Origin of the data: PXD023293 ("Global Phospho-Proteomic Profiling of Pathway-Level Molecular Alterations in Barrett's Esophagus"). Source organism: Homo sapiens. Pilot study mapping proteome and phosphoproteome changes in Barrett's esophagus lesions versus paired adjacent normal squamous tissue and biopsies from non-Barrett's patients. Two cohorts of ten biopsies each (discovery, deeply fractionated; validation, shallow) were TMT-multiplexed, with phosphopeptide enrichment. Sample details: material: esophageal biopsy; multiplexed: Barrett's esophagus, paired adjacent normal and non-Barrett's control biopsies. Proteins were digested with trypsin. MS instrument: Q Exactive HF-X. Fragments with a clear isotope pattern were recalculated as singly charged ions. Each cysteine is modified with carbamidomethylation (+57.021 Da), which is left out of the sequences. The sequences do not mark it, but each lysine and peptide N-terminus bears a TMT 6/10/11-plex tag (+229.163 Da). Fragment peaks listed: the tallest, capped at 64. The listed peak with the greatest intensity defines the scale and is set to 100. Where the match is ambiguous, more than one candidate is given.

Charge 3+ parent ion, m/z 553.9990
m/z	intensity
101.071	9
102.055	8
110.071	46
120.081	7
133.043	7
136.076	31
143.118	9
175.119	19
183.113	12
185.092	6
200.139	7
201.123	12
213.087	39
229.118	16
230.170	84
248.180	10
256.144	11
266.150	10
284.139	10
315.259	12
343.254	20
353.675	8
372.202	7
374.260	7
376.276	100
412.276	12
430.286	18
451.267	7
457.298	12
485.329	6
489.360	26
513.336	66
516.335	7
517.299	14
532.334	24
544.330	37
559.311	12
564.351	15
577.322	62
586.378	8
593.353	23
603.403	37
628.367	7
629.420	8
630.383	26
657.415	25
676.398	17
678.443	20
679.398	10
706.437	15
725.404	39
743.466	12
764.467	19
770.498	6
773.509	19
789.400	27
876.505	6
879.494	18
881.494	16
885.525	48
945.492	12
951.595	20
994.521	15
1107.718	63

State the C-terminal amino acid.
Residue: lysine (K).

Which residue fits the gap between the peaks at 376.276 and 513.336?
The spacing comes out at 137.060. That corresponds to histidine (H), residue mass 137.059.

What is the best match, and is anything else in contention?
- LNSIIDVYHK (secure, 99%)

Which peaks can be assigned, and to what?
{"immonium H": 110.071, "immonium Y": 136.076, "whole tag": 230.170, "a1": 315.259, "b1": 343.254, "y1": 376.276, "b2": 457.298, "y2": 513.336, "a3": 516.335, "b3": 544.330, "a4": 629.420, "b4": 657.415, "y3": 676.398, "b5": 770.498, "b6": 885.525}

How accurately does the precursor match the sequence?
The m/z should be 553.9993 in theory, so the error is -0.6 ppm.

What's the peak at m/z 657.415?
m/z 657.415 is assigned as b4, that is, the first 4 residues (LNSI), charge 1+.

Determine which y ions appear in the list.
y1, y2 and y3.